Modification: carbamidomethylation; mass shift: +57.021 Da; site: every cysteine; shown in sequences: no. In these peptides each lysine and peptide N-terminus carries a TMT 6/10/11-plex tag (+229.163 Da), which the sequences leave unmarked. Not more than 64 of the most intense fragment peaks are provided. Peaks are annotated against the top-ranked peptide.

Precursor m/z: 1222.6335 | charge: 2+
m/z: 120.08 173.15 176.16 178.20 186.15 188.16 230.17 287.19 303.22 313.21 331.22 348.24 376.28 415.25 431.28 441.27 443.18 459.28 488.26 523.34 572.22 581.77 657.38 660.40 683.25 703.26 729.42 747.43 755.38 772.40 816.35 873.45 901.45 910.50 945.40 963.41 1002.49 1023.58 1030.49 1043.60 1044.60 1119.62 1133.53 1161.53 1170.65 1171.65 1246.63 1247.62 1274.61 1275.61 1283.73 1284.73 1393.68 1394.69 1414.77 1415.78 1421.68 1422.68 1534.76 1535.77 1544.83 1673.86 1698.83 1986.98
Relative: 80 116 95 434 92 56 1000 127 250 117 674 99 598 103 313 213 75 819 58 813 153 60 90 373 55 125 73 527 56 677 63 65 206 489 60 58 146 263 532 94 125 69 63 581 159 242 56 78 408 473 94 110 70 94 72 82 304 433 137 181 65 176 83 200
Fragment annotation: 376.28 -> y1 +K, 523.34 -> y2 +F, 660.40 -> y3 +H, 747.43 -> y4 +S, 910.50 -> y5 +Y, 1023.58 -> y6 +I, 1170.65 -> y7 +F, 1283.73 -> y8 +L, 1414.77 -> y9 +M, 331.22 -> b1 +T, 459.28 -> b2 +Q, 657.38 -> b4 +PT, 772.40 -> b5 +D, 901.45 -> b6 +E, 1030.49 -> b7 +E, 1161.53 -> b8 +M, 1274.61 -> b9 +L, 1421.68 -> b10 +F, 1534.76 -> b11 +I, 729.42 -> y4-H2O, 441.27 -> b2-H2O, 755.38 -> b5-NH3, 303.22 -> a1, 431.28 -> a2, 873.45 -> a6, 1002.49 -> a7, 1133.53 -> a8, 1393.68 -> a10, 443.18 -> internal PTDE, 572.22 -> internal PTDEE, 703.26 -> internal PTDEEM, 120.08 -> imm F, 230.17 -> intact tag, 1275.61 -> b9 13C, 1284.73 -> y8 13C, 1394.69 -> a10 13C, 1415.78 -> y9 13C, 1422.68 -> b10 13C, 1535.77 -> b11 13C
Best match: TQPTDEEMLFIYSHFK
Match probability: 99%
Competing matches: -
Calculated monoisotopic mass: 2443.2499 Da | Precursor error: +1.0 ppm | Intensity explained: 81% | Protein: Acyl-CoA-binding protein (Dbi, P31786) | Protein positions: 18-33 | Protein's organism: Mus musculus | Observed mass: 2443.252 Da

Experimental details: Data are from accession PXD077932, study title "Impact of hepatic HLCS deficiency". Species sampled: Mus musculus. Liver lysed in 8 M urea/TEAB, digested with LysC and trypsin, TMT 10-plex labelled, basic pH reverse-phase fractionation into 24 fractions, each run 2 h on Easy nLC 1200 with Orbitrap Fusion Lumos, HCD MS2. Conditions of this sample: run type: fraction series; material: liver; genotype: Hlcs floxed; time: 24 h fasted; tmt mix: eGFP-injected control and iCre-injected Hlcs liver knockout; fraction: 5. For digestion, trypsin was used. Mass spectrometer Orbitrap Fusion Lumos, fragmentation HCD.